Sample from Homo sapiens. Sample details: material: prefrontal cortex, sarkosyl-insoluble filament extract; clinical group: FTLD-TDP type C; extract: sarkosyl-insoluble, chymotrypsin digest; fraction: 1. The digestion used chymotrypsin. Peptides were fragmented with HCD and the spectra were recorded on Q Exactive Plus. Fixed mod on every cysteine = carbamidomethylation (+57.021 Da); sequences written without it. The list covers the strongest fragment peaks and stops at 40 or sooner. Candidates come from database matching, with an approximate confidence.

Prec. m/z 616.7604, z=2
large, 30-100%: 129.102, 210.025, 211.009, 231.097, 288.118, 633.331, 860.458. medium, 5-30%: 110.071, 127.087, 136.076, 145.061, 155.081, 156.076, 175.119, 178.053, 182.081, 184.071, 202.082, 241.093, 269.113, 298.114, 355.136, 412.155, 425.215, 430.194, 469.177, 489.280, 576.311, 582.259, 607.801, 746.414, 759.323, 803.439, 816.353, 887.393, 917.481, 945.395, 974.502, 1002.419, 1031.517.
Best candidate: KADDPTMGEGPD, very likely, 90%
Molecular formula: C49H77N13O22S; Monoisotopic mass: 1231.5027 Da; Error: +2.9 ppm; Bonds covered: 4 of 11; Protein: Syntaxin-binding protein 1 (STXBP1, P61764); Location: 213-224; Termini: one end was not made by the enzyme; Order taken from the database: K1-D4, P5-G8, P11-D12
Matched peaks:
mz,ion
231.097,y2
288.118,y3
430.194,b4
816.353,b8
945.395,b9
1002.419,b10